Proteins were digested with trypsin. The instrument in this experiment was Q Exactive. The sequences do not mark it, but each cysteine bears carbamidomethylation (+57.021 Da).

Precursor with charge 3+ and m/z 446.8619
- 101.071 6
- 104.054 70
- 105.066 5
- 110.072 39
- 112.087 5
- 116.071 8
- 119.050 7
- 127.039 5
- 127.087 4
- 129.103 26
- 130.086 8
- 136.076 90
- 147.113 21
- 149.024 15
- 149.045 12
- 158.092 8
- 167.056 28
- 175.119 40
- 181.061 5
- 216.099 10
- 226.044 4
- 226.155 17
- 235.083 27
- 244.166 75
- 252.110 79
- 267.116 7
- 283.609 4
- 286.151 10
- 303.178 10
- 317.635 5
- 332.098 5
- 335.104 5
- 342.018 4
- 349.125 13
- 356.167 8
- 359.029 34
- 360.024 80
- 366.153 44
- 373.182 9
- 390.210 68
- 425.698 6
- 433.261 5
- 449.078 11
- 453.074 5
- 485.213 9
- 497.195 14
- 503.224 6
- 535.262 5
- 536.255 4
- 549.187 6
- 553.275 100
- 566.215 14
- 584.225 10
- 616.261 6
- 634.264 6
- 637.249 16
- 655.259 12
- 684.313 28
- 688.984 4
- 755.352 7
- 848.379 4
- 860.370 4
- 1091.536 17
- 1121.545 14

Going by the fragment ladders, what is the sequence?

Precursor (3+) at m/z 446.8619: neutral mass 1337.564 Da.

In the y series, reading runs from the C-terminus and begins at water plus a proton (19.018):
y1 175.119: +156.101 = R
y2 303.178: +128.059 = Q
y3 390.210: +87.032 = S
y4 553.275: +163.065 = Y
y5 684.313: +131.038 = M
y6 755.352: +71.039 = A
Last y ion to MH+: 583.22 = residues left unassigned

Series: b; read from: N-terminus; start: a proton (1.007):
b2 252.110: +251.103 = possibly H + N (order not shown)
b3 366.153: +114.043 = N
b4 497.195: +131.042 = M
b5 584.225: +87.030 = S
b6 655.259: +71.034 = A

Combined: <gap 251.103>NMSAMYSQR. These steps give only the mass of each gap.

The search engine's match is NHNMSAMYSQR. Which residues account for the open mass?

The gap of 251.103 is NH, calculated 251.102.
The peptide's calculated mass is 1337.560 Da.

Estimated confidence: high, 99%
Peak annotations:
imm Q: 101.071
imm M: 104.054
imm H: 110.072
imm R-NH3: 112.087
imm Y: 136.076
y1-NH3+: 158.092
y1+: 175.119
internal-SQ: 216.099
b2-NH3+: 235.083
b2+: 252.110
b5-H2O++: 283.609
y2-NH3+: 286.151
y2+: 303.178
b3-NH3+: 349.125
b3+: 366.153
y3-NH3+: 373.182
y3+: 390.210
b4+: 497.195
y4-H2O+: 535.262
y4+: 553.275
b5-H2O+: 566.215
b5+: 584.225
b6-H2O+: 637.249
b6+: 655.259
y5+: 684.313
y6+: 755.352